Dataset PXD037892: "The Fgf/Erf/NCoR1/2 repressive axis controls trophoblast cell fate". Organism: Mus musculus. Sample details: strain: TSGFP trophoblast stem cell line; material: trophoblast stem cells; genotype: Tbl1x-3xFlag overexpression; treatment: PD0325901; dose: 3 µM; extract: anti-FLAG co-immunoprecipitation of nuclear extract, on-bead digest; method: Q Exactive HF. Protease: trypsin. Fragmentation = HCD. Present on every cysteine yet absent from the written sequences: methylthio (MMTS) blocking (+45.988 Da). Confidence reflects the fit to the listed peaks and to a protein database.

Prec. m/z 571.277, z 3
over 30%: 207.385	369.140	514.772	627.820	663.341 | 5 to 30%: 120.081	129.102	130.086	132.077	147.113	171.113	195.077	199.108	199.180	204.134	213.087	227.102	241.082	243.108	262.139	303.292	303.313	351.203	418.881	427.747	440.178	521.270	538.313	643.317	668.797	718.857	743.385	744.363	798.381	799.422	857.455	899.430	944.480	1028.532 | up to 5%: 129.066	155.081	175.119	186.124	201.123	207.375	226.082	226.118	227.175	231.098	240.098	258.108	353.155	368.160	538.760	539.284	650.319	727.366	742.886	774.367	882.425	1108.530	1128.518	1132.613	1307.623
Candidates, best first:
#1 EEQAPEPRPDTTVDK (90%)
Molecular formula: C71H114N20O29 | Calculated mass: 1710.8061 Da | Matched intensity: 42% | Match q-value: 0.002 | Source protein: G patch domain-containing protein 1 (Gpatch1, Q9DBM1) | Protein positions: 721-735 | Observed mass: 1710.809 Da
Matched peaks: y1-H2O (129.102), y1-NH3 (130.086), y1 (147.113), a2 (231.098), b2-H2O (241.082), y2 (262.139), b3-H2O (369.140), b4-H2O (440.178), y9(2+) (514.772), y11(2+) (627.820), y12(2+) (663.341), y13-NH3(2+) (718.857), y13(2+) (727.366), y9 (1028.532)